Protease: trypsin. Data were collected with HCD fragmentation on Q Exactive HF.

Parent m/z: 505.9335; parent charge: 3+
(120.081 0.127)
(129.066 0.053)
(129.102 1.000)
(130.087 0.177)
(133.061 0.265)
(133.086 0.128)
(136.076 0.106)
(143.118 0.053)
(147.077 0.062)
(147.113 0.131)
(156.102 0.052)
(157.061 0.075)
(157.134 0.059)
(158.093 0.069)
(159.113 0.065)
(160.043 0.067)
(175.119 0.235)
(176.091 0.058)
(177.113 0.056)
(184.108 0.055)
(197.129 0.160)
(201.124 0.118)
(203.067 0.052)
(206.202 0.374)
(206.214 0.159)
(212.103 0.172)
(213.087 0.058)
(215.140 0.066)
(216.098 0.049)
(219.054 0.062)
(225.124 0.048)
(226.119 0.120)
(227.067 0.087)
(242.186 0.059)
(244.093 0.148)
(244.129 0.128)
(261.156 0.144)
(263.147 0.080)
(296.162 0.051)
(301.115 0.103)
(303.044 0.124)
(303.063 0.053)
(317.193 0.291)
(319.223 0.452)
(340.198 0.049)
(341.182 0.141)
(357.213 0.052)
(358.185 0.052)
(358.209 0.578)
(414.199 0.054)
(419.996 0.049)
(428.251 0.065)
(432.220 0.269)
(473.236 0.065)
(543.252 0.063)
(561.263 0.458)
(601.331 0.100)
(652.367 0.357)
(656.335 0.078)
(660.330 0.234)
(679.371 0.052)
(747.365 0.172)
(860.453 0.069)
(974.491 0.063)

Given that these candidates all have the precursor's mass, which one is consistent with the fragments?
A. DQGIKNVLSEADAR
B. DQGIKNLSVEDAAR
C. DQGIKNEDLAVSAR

It is B, DQGIKNLSVEDAAR. The number of matched b and y ions is 9 for A, 12 for B and 7 for C.

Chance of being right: 99%
Annotation:
- 175.119: y1
- 317.193: y3
- 432.220: y4
- 561.263: y5
- 660.330: y6
- 747.365: y7
- 860.453: y8
- 974.491: y9
- 244.093: b2
- 301.115: b3
- 414.199: b4
- 656.335: b6
- 158.093: y1-NH3
- 543.252: y5-H2O
- 227.067: b2-NH3
- 216.098: a2